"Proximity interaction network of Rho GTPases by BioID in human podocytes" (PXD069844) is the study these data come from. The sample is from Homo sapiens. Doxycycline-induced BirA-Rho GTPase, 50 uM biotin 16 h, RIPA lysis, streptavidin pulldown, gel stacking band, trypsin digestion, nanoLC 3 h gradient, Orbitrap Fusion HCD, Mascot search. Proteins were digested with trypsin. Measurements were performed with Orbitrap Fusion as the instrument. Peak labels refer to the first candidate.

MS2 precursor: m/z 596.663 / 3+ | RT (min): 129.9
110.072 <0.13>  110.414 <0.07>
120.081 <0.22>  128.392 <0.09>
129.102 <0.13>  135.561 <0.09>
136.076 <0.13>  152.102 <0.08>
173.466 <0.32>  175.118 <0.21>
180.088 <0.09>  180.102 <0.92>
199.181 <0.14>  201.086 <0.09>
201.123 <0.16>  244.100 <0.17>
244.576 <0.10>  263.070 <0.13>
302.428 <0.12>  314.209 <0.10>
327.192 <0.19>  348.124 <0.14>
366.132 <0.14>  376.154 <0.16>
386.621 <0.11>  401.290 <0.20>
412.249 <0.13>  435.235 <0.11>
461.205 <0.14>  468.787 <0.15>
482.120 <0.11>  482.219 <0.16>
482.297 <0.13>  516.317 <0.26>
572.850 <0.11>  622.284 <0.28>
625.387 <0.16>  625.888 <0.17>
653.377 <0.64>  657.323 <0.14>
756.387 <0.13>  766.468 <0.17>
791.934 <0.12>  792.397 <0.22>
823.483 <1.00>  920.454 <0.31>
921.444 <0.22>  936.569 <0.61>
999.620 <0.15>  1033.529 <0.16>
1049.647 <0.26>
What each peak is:
y1 175.118
y3 401.290
y4 516.317
y5 653.377
y5^2+ 327.192
y6 766.468
y7 823.483
y7^2+ 412.249
y8 936.569
y8^2+ 468.787
y9 1049.647
y11^2+ 625.387
b3 376.154
int SL 201.123
int M(+15.99)D 263.070
int SLL 314.209
int DYS-H2O 348.124
int DYS 366.132
imm(H) 110.072
imm(Y) 136.076
y11^2+ iso1 625.888
Best hit: IM(+15.99)DYSLLLGIHDIIR [confident, 99%]
Mods: oxidation on M2
Chemical formula: C81H134N20O23S
Share of listed intensity explained: 50%
Bonds covered: 10 of 14
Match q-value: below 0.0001
From protein: Phosphatidylinositol 5-phosphate 4-kinase type-2 gamma (PIP4K2C, Q8TBX8)
Position in protein: 278-292
Organism: Homo sapiens
Precursor neutral mass: 1786.967 Da
Apparently also in the isolation window: TGDAAQIVIGAGINMAMR (3+, m/z 596.98): y5 622.284, b7 657.323, y9 920.454, y10 1033.529